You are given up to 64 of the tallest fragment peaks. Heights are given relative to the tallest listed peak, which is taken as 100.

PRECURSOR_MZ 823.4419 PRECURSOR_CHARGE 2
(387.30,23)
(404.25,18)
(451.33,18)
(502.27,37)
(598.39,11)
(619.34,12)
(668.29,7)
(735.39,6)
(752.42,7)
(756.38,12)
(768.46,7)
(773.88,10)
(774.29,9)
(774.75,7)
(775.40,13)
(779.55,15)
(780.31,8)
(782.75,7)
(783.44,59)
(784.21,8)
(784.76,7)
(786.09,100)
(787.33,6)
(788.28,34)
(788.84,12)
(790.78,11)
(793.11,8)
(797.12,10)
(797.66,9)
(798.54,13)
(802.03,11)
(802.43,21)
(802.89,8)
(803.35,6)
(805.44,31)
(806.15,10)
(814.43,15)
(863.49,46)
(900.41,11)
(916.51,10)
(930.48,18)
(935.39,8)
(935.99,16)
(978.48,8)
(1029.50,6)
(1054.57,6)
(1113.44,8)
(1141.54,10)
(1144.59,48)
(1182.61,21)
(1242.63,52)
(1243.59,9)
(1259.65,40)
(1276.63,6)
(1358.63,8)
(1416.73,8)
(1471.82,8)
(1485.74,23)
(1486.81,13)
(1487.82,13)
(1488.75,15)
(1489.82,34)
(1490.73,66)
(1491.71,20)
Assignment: [TMTpro]-VTYDFVDDVIR [0.99]
Modified residues: a TMTpro tag on the N-terminus | Formula: C69[13C]7H117N15[15N]2O23 | Error: +0.5 ppm | Share of listed intensity explained: 36% | Bond coverage: 10 of 10 | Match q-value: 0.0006 | Protein match: beta-N-acetylhexosaminidase (KY5_2925c, A0A291Q8Z3) | Cleavage: one end was not made by the enzyme
Peak annotations: y3 at 387.30; y4 at 502.27; y7 at 863.49; y8 at 978.48; y9 at 1141.54; y10 at 1242.63; b1 at 404.25; b3 at 668.29; b4 at 783.44; b5 at 930.48; b6 at 1029.50; b7 at 1144.59; b8 at 1259.65; b9 at 1358.63; b10 at 1471.82; parent-H2O 2+ at 814.43; y10 13C at 1243.59

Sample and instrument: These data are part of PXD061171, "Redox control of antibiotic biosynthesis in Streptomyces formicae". Organism of origin: Streptomyces formicae. Sample details: material: whole-cell biomass; medium: SFM agar; time: 5 days growth. Protein cleavage by trypsin. Instrument: Orbitrap Eclipse, CID. Fragment tolerance: 0.5 m/z.